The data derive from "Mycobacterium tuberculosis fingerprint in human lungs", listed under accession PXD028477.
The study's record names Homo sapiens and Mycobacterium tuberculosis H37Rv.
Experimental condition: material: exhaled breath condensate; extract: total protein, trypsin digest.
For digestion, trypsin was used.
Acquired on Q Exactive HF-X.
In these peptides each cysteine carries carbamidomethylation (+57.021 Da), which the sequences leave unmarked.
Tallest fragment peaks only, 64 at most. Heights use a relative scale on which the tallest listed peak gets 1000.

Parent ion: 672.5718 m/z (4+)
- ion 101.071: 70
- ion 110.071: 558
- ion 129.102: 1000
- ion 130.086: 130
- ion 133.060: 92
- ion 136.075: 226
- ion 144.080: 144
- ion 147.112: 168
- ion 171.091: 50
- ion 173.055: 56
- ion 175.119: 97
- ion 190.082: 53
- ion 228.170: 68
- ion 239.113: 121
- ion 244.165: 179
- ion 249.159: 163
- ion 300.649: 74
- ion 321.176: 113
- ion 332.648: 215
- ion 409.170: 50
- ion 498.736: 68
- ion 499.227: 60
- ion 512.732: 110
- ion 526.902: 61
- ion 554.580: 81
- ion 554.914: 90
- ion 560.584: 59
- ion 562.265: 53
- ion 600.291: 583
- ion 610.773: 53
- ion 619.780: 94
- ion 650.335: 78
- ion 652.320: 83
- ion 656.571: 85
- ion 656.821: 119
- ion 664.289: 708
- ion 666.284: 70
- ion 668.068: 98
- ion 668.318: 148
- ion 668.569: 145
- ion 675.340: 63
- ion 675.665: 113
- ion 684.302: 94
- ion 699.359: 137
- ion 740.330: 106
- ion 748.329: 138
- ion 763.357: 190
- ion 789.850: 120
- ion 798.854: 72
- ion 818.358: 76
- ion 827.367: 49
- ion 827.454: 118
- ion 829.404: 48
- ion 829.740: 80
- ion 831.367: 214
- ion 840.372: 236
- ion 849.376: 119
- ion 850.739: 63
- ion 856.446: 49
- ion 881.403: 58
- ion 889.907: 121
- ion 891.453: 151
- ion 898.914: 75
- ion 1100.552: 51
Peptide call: HTTERDFHVDEQTTVKVPMM[Oxidation]NR (uncertain, 50%); HTTERDFHVDEQTTVKVPM[Oxidation]MNR (uncertain, 45%)
From protein: Alpha-1-antiproteinase (SERPINA1, P34955) | Protein positions: 224-245 | Protein's organism: Bos taurus | Precursor neutral mass: 2686.258 Da
Fragment matches, assuming the first:
m/z 175.119: y(1)+
m/z 664.289: y(5)+
m/z 332.648: y(5)++
m/z 763.357: y(6)+
m/z 891.453: y(7)+
m/z 850.739: y(21)+++
m/z 239.113: b(2)+
m/z 740.330: b(6)+
m/z 512.732: b(8)++
m/z 562.265: b(9)++
m/z 619.780: b(10)++
m/z 684.302: b(11)++
m/z 748.329: b(12)++
m/z 499.227: b(12)+++
m/z 798.854: b(13)++
m/z 849.376: b(14)++
m/z 898.914: b(15)++
m/z 600.291: y(5)-CH4SO+
m/z 300.649: y(5)-CH4SO++
m/z 699.359: y(6)-CH4SO+
m/z 827.454: y(7)-CH4SO+
m/z 610.773: b(10)-H2O++
m/z 789.850: b(13)-H2O++
m/z 840.372: b(14)-H2O++
m/z 889.907: b(15)-H2O++
m/z 656.571: precursor-CH4SO++++
m/z 668.068: precursor-H2O++++
m/z 668.318: precursor-NH3++++
m/z 228.170: VK internal
m/z 101.071: Q immonium
m/z 110.071: H immonium
m/z 656.821: precursor-CH4SO++++ iso1
m/z 668.569: precursor-NH3++++ iso1